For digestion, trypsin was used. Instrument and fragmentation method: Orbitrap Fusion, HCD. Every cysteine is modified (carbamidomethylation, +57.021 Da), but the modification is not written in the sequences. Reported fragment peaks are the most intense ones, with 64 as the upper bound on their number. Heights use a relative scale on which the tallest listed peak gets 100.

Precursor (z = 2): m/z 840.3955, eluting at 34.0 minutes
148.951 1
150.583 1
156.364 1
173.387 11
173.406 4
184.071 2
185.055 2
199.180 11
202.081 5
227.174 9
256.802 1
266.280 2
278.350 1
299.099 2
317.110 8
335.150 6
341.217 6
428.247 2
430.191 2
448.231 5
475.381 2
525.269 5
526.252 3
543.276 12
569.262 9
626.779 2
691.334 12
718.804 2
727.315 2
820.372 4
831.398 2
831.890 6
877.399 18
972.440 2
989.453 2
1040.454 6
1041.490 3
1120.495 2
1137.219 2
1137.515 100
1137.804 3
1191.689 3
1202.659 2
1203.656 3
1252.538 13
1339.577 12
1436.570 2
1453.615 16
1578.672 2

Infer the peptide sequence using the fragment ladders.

Precursor m/z 840.3955 at 2+ works out to 1678.776 Da neutral mass.

Reading from the C-terminal end, the y series starts at water plus a proton (19.018):
y2 335.150: +316.132 = possibly C(+57.02) + R (order not shown)
y3 448.231: +113.081 = L/I
y5 691.334: +243.103 = possibly D + K, or D + Q, or E + N, or G + W (order not shown)
y6 820.372: +129.038 = E
y7 877.399: +57.027 = G
y8 1040.454: +163.055 = Y
y9 1137.515: +97.061 = P
y10 1252.538: +115.023 = D
y11 1339.577: +87.039 = S
y12 1453.615: +114.038 = N
What is left from the last y ion to MH+: 226.17 = a mass that would fit L/I + L/I

For the b series, read from the N-terminus and start from a proton (1.007):
b2 227.174: +226.167 = a mass that would fit L/I + L/I
b3 341.217: +114.043 = N
b4 428.247: +87.030 = S
b5 543.276: +115.029 = D
b? 989.453: +446.177 = an open gap

Putting the steps together: [226.167 Da]NSDPYGE[243.103 Da]L[316.132 Da]. This is not a full sequence. L stands for leucine or isoleucine, which have the same mass.

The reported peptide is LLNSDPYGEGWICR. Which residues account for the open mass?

Gap 226.167 -> LL (226.168)
Gap 243.103 -> GW (243.101)
Gap 316.132 -> C(+57.02)R (316.132)
Its calculated mass is 1678.777 Da, and the precursor gives 1678.776.

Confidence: 99%
Ion assignments:
ion	m/z
y9	1137.515
y7	877.399
y12	1453.615
y10	1252.538
y5	691.334
y11	1339.577
b5	543.276
a2	199.180
y9++	569.262
b2	227.174
int NSD	317.110
y2	335.150
b3	341.217
parent-NH3++	831.890
y8	1040.454
int NS	202.081
b5-H2O	525.269
y3	448.231
y6	820.372
b5-NH3	526.252
y9-NH3	1120.495
y12++	727.315
y7-H2O++	430.191
b9	989.453
y12-NH3	1436.570
b4	428.247
y10++	626.779
parent-H2O++	831.398
int NS-H2O	184.071
b9-NH3	972.440
int NSD-H2O	299.099
y12-NH3++	718.804